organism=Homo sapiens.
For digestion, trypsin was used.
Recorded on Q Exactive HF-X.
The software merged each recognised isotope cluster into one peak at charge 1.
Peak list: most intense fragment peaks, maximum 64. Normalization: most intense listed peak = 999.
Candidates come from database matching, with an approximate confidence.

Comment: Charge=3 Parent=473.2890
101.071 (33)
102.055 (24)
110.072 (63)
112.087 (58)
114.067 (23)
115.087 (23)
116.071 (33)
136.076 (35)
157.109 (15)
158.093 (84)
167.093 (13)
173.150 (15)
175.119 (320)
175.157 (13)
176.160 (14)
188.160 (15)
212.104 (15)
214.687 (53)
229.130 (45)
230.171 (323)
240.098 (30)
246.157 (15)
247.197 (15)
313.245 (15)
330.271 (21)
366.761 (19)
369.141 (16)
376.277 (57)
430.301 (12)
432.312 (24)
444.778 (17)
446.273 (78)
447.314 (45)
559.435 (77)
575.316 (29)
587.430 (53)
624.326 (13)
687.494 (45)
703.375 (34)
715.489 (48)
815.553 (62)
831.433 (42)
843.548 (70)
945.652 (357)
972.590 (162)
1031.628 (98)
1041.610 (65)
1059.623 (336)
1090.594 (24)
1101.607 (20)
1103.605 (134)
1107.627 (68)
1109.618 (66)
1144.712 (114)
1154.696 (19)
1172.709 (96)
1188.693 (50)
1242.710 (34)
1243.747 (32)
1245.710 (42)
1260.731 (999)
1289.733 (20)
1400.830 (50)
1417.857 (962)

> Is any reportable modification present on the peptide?
Yes: a TMT 6/10/11-plex tag on the N-terminus and a TMT 6/10/11-plex tag on K1.

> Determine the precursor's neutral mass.
Using (m/z − 1.00728) × 3, the mass is 1416.845 Da.

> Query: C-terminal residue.
Arginine (R)

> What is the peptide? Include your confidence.
[TMT6plex]-K[TMT6plex]QQESLAR
Match probability: 99%

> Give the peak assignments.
{"1417.857": "precursor", "1059.623": "b5", "230.171": "intact tag", "175.119": "y1", "972.590": "b4", "1144.712": "a6", "1031.628": "a5", "1172.709": "b6", "158.093": "y1-NH3", "446.273": "y4", "559.435": "a1", "843.548": "b3", "1041.610": "b5-H2O", "815.553": "a3", "112.087": "R-NH3 immonium", "587.430": "b1", "715.489": "b2", "687.494": "a2", "229.130": "y2-NH3", "831.433": "y7", "703.375": "y6", "101.071": "Q immonium", "1243.747": "b7", "575.316": "y5", "102.055": "E immonium", "1154.696": "b6-H2O", "246.157": "y2", "157.109": "y1-H2O"}

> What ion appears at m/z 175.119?
The ion at m/z 175.119 is y1, corresponding to the last residue (R), charge 1+.